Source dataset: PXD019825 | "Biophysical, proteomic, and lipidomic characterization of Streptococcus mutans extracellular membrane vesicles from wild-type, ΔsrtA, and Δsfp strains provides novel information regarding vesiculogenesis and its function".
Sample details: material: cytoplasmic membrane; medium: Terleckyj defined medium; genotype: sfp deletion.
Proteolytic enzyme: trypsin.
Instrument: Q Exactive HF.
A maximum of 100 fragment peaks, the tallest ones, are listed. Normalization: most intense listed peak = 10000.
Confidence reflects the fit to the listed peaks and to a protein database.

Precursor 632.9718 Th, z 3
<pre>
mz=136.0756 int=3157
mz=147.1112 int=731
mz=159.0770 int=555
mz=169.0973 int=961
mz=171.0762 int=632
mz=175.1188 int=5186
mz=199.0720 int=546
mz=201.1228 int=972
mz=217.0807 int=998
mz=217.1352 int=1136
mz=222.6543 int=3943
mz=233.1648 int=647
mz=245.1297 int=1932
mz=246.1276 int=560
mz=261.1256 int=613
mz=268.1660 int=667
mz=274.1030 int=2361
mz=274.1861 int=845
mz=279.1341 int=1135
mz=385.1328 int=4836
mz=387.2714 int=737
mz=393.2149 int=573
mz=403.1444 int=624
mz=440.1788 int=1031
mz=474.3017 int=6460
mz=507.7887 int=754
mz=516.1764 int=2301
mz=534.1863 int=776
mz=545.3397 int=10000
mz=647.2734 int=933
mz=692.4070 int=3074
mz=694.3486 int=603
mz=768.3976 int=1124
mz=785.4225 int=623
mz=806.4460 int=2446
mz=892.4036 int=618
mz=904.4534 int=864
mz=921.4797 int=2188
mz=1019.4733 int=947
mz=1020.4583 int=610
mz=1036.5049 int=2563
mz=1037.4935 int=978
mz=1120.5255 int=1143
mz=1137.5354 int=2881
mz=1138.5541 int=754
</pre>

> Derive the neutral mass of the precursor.
1895.894 Da; that is (m/z − 1.00728) times 3.

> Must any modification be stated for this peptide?
No modification to report.

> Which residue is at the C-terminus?
Arginine, R.

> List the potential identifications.
ESADMILTDDNFASIVR, 0.99

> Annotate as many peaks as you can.
internal SA (159.0770), y1 (175.1188), b2-H2O (199.0720), internal SI (201.1228), b2 (217.0807), internal MI-CO (217.1352), internal MI (245.1297), internal SAD (274.1030), y2 (274.1861), b4-H2O (385.1328), y3 (387.2714), b4 (403.1444), y4 (474.3017), b5-H2O (516.1764), b5 (534.1863), y5 (545.3397), b6 (647.2734), y6 (692.4070), y7 (806.4460), y8-NH3 (904.4534), y8 (921.4797), y9-NH3 (1019.4733), y9 (1036.5049), y10-NH3 (1120.5255)